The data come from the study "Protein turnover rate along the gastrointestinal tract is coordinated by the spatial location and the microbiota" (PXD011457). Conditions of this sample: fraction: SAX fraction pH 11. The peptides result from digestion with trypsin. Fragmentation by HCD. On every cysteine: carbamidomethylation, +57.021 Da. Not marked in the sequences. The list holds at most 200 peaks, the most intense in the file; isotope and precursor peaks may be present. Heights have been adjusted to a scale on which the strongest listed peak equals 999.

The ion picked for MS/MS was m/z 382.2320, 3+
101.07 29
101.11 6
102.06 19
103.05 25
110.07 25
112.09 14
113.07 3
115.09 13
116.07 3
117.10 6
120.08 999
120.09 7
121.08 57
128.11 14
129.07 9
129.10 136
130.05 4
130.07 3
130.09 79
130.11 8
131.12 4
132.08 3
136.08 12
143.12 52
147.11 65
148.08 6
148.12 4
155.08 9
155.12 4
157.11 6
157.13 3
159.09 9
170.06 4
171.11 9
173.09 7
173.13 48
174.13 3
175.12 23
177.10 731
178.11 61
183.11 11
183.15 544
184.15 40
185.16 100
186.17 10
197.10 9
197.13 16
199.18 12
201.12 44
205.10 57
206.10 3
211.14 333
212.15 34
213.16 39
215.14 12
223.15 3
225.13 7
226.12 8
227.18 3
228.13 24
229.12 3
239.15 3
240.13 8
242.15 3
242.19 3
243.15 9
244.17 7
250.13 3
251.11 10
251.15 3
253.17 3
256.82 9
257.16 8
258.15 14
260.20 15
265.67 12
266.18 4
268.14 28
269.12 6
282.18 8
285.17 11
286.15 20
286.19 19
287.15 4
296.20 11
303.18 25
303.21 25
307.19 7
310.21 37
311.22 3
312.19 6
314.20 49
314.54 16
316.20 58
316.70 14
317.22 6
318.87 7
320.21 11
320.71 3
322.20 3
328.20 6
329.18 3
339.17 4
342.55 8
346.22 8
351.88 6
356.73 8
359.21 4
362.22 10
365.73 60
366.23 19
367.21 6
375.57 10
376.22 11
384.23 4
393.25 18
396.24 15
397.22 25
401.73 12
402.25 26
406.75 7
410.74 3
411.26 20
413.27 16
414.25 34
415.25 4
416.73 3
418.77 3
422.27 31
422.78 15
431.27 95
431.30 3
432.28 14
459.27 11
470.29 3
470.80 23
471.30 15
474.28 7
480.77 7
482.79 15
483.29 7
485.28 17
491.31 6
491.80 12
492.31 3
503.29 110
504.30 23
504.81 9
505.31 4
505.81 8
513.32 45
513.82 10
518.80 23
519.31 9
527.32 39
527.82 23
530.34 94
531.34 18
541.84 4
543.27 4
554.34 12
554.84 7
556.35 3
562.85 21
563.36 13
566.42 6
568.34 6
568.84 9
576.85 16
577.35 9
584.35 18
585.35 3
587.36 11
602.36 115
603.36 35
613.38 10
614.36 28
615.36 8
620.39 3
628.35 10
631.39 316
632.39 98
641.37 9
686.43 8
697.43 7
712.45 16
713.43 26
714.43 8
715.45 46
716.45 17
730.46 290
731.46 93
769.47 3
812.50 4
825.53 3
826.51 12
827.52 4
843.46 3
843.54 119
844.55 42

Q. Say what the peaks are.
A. 120.08 F immonium, 177.10 a2, 183.15 internal PL-CO, 211.14 internal PL, 631.39 y5, 730.46 y6, 129.10 y1-H2O, 843.54 y7, 185.16 internal LV-CO, 632.39 y5 isotope, 431.27 y3, 530.34 y4, 731.46 y6 isotope, 130.09 y1-NH3, 147.11 y1, 178.11 a2 isotope, 365.73 y6 2+, 316.20 y5 2+, 205.10 b2, 121.08 F immonium isotope, 314.20 y8 3+, 173.13 internal VT-CO, 513.32 y4-NH3, 201.12 internal VT, 844.55 y7 isotope, 184.15 internal PL-CO isotope, 213.16 internal LV, 310.21 internal PLV, 212.15 internal PL isotope, 414.25 y3-NH3, 422.27 y7 2+, 101.07 Q immonium, 614.36 y5-NH3, 713.43 y6-NH3, 303.21 y2, 228.13 internal VQ, 470.80 y8 2+, 411.26 internal PLVT, 366.23 y6 2+ isotope, 286.19 y2-NH3, 531.34 y4 isotope, 485.28 internal TVQR, 712.45 y6-H2O, 314.54 y8 3+ isotope, 413.27 y7-H2O 2+, 471.30 y8 2+ isotope, 422.78 y7 2+ isotope, 112.09 R-NH3 immonium, 432.28 y3 isotope, 316.70 y5 2+ isotope, 265.67 y4 2+, 826.51 y7-NH3, 285.17 internal QR, 183.11 internal VT-H2O, 186.17 internal LV-CO isotope, 613.38 y5-H2O, 615.36 y5-NH3 isotope, 714.43 y6-NH3 isotope, 356.73 y6-H2O 2+, 307.19 y5-H2O 2+, 101.11 K immonium, 384.23 internal VQR, 148.12 y1 isotope, 415.25 y3-NH3 isotope, 266.18 y4 2+ isotope, 827.52 y7-NH3 isotope, 825.53 y7-H2O, 206.10 b2 isotope, 311.22 internal PLV isotope, 174.13 internal VT-CO isotope, 329.18 internal TVQ

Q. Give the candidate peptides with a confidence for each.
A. GFPLVTVQRK (firm)